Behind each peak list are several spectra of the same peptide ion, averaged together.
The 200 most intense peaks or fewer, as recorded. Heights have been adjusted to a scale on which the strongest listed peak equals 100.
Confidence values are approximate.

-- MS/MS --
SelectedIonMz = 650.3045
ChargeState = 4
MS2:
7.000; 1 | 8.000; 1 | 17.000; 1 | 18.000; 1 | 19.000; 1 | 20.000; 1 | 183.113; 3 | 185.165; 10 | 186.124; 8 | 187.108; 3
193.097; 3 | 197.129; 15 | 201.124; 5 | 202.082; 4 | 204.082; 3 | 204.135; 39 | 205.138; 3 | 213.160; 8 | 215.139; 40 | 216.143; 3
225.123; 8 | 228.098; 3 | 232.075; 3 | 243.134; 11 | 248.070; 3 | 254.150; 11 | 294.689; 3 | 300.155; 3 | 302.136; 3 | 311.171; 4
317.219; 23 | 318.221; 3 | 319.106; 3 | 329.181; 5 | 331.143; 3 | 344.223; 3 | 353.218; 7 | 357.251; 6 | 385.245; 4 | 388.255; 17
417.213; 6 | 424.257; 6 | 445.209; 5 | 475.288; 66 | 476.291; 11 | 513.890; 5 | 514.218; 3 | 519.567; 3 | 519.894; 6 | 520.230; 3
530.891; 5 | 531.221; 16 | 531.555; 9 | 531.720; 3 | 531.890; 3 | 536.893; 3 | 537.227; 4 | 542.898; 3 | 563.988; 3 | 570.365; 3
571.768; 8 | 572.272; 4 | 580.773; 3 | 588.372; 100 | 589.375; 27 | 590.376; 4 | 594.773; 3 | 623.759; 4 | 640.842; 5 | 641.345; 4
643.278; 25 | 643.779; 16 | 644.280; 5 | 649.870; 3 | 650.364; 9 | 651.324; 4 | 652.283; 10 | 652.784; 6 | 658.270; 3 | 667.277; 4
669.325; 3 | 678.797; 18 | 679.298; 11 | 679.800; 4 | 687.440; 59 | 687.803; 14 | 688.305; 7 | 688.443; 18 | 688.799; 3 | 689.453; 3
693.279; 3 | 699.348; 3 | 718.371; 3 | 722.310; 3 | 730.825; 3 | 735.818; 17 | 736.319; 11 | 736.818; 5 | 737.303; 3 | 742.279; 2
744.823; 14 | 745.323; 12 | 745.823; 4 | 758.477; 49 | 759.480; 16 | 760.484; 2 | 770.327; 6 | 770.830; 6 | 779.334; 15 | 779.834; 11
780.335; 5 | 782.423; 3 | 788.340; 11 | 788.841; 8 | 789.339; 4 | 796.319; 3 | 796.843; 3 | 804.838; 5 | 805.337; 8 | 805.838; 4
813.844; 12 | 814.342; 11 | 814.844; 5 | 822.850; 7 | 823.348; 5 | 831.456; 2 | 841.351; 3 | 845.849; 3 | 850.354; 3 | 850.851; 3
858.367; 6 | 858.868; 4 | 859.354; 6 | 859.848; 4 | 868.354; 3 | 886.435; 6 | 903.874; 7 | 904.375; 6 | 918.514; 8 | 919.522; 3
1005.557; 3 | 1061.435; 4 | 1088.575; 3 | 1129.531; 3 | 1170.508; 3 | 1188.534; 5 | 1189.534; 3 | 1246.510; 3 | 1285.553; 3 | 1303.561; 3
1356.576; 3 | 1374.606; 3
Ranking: {"EIGYVHSDM(cam)GFDANSC(cam)AVLSAIGK": "strong"}
Monoisotopic mass: 2597.1890 Da; Cleavages seen: 11 of 23; Species: Escherichia coli; Residues whose order the peaks leave open: E1-I2, Y4-H6, S7-S15, G23-K24
Marked peaks:
| m/z | ion |
|---|---|
| 183.113 | int LS-H2O |
| 185.165 | int VL-CO |
| 186.124 | y2-H2O+ |
| 187.108 | y2-NH3+ |
| 201.124 | int LS |
| 202.082 | int NS |
| 204.082 | int C(cam)A-CO |
| 204.135 | y2+ |
| 205.138 | y2+ iso1 |
| 213.160 | int VL |
| 215.139 | a2+ |
| 216.143 | a2+ iso1 |
| 225.123 | b2-H2O+ |
| 232.075 | int C(cam)A |
| 243.134 | b2+ |
| 248.070 | int SC(cam) |
| 294.689 | y6++ |
| 300.155 | b3+ |
| 317.219 | y3+ |
| 318.221 | y3+ iso1 |
| 319.106 | int SC(cam)A |
| 329.181 | int SAIG |
| 331.143 | int C(cam)AV |
| 344.223 | y7++ |
| 385.245 | int LSAI |
| 388.255 | y4+ |
| 445.209 | b4-H2O+ |
| 475.288 | y5+ |
| 476.291 | y5+ iso1 |
| 570.365 | y6-H2O+ |
| 588.372 | y6+ |
| 589.375 | y6+ iso1 |
| 590.376 | y6+ iso2 |
| 687.440 | y7+ |
| 688.443 | y7+ iso1 |
| 689.453 | y7+ iso2 |
| 699.348 | b6+ |
| 758.477 | y8+ |
| 759.480 | y8+ iso1 |
| 760.484 | y8+ iso2 |
| 918.514 | y9+ |
| 919.522 | y9+ iso1 |

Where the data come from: The sample comes from Escherichia coli. Note that fragmentation was by HCD.